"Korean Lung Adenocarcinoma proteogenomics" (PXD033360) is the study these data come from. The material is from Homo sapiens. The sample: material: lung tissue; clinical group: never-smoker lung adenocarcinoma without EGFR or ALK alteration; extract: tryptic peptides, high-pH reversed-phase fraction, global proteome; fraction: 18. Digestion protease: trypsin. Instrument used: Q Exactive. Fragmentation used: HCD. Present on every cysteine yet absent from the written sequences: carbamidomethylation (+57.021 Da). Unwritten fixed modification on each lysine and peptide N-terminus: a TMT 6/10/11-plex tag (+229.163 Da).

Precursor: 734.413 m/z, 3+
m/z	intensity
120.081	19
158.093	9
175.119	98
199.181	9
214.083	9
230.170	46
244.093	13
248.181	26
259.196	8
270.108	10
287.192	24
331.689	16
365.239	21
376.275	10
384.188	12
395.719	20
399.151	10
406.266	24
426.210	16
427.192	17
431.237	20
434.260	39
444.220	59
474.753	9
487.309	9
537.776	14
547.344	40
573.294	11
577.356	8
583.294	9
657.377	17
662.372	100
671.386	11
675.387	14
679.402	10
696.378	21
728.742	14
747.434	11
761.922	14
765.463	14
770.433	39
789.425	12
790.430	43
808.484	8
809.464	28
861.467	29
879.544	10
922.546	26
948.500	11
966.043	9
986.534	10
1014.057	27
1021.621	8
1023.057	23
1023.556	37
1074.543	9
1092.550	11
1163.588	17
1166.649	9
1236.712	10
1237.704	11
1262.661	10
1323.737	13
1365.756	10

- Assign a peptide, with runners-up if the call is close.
  1. GFLDQASGSAVLLLRPGDR (prob. 99%)

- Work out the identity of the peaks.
  * 120.081 = imm F
* 158.093 = y1-NH3+
* 175.119 = y1+
* 230.170 = tag ion
* 244.093 = internal DQ
* 259.196 = a1+
* 270.108 = internal PGD
* 287.192 = b1+
* 406.266 = a2+
* 426.210 = y4-H2O+
* 427.192 = y4-NH3+
* 434.260 = b2+
* 444.220 = y4+
* 547.344 = b3+
* 583.294 = y5-NH3+
* 662.372 = b4+
* 696.378 = y6-NH3+
* 728.742 = prec-NH3+++
* 761.922 = y15-NH3++
* 770.433 = y15++
* 790.430 = b5+
* 808.484 = y7-H2O+
* 809.464 = y7-NH3+
* 861.467 = b6+
* 922.546 = y8-NH3+
* 948.500 = b7+
* 1014.057 = b18++
* 1021.621 = y9-NH3+
* 1074.543 = b9-H2O+
* 1092.550 = b9+
* 1163.588 = b10+
* 1236.712 = y12-NH3+
* 1262.661 = b11+
* 1323.737 = y13-NH3+